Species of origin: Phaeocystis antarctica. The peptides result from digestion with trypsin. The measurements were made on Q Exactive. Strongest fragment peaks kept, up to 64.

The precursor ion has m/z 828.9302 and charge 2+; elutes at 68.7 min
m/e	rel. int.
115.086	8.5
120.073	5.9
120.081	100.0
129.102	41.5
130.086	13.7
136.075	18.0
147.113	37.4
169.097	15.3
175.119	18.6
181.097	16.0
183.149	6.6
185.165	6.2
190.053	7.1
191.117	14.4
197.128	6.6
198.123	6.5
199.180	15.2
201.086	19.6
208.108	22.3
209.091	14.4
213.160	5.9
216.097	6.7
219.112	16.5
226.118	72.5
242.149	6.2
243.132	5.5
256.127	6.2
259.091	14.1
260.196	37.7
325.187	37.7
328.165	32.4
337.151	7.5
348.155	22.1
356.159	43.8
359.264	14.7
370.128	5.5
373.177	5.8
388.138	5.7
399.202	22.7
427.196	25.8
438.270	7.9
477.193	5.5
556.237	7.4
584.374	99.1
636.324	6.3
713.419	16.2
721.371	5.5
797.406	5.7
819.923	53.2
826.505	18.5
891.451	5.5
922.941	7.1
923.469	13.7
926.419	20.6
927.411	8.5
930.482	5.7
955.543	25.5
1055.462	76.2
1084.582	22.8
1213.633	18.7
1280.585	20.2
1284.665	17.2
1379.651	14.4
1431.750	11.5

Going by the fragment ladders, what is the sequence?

The precursor's neutral mass is 1655.846 Da, given m/z 828.9302 and charge 2+.

With water plus a proton (19.018) as the starting point, the y ladder from the C-terminus reads:
y1 147.113: +128.095 = K
y2 260.196: +113.083 = L/I
y3 359.264: +99.068 = V
y5 584.374: +225.110 = a gap that may be P + Q (this step gives no order)
y6 713.419: +129.045 = E
y7 826.505: +113.086 = L/I
y8 955.543: +129.038 = E
y9 1084.582: +129.039 = E
y10 1213.633: +129.051 = E
y11 1284.665: +71.032 = A
y12 1431.750: +147.085 = F
Intact peptide (MH+) less the final y ion: 225.10 = a gap that may be P + Q (this step gives no order)

Reading, N- to C-terminus: <gap 225.10>FAEEELE<gap 225.110>VLK (unresolved stretches are given as masses). L stands for leucine or isoleucine, which have the same mass.

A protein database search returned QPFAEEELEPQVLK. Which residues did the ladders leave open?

QP weighs 225.111, for the gap of 225.10.
PQ weighs 225.111, for the gap of 225.110.
Total: 1655.841 Da calculated, 1655.846 Da from the precursor.

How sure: near certain
Peak assignments: 120.08 [F immonium], 584.37 [y_5], 1055.46 [b_9-H2O], 226.12 [b_2], 819.92 [precursor-H2O²⁺], 356.16 [b_3-NH3], 129.10 [y_1-H2O], 325.19 [internal PQV], 260.20 [y_2], 147.11 [y_1], 427.20 [b_4-NH3], 955.54 [y_8], 1084.58 [y_9], 208.11 [b_2-H2O], 348.16 [internal FAE], 926.42 [b_8-H2O], 1280.59 [b_11-H2O], 201.09 [internal AE], 1213.63 [y_10], 826.51 [y_7], 1284.67 [y_11], 219.11 [internal FA], 713.42 [y_6], 359.26 [y_3], 209.09 [b_2-NH3], 191.12 [internal FA-CO], 1379.65 [b_12-H2O], 259.09 [internal EE], 130.09 [y_1-NH3], 1431.75 [y_12], 927.41 [b_8-NH3], 438.27 [internal PQVL], 556.24 [b_5-NH3], 198.12 [a_2], 185.17 [internal VL-CO], 213.16 [internal VL], 243.13 [internal EL], 477.19 [internal FAEE]